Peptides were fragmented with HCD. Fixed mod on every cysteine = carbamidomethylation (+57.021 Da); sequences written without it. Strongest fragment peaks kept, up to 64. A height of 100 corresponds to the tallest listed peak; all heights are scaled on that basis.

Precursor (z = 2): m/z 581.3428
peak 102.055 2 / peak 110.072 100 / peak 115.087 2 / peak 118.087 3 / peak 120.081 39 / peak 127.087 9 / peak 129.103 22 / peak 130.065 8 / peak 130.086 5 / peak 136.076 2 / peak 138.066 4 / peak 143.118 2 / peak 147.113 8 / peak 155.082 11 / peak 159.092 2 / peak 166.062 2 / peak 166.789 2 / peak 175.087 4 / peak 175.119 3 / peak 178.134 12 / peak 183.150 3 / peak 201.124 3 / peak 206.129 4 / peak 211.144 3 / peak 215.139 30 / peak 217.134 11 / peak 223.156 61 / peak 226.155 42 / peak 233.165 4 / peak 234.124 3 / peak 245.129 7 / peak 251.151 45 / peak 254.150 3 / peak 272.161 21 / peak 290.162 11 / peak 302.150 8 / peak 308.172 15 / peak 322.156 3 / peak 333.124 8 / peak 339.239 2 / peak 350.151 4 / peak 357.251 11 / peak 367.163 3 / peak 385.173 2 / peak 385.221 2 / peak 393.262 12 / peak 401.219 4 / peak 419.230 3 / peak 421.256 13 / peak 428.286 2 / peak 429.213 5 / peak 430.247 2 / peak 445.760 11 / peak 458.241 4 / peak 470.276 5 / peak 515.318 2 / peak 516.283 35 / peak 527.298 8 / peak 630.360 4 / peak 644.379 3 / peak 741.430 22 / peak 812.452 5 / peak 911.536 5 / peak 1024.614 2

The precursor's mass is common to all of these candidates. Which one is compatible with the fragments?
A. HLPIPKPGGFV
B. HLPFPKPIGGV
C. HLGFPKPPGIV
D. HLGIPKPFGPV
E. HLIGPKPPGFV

Option D, HLGIPKPFGPV. b and y ions with a match: 4 for A, 4 for B, 5 for C, 12 for D and 9 for E.

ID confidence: 0.99
Assigned peaks:
m/z 118.087: y1 +V
m/z 215.139: y2 +P
m/z 272.161: y3 +G
m/z 419.230: y4 +F
m/z 516.283: y5 +P
m/z 644.379: y6 +K
m/z 741.430: y7 +P
m/z 911.536: y9 +GI
m/z 1024.614: y10 +L
m/z 251.151: b2 +HL
m/z 308.172: b3 +G
m/z 421.256: b4 +I
m/z 254.150: y3-H2O
m/z 401.219: y4-H2O
m/z 290.162: b3-H2O
m/z 223.156: a2
m/z 393.262: a4
m/z 127.087: int. GP-CO
m/z 155.082: int. GP
m/z 183.150: int. IP-CO
m/z 211.144: int. IP
m/z 217.134: int. PF-CO
m/z 226.155: int. PK
m/z 245.129: int. PF
m/z 302.150: int. PFG
m/z 339.239: int. IPK
m/z 430.247: int. KPFG
m/z 470.276: int. PKPF
m/z 527.298: int. PKPFG
m/z 110.072: immonium H
m/z 120.081: immonium F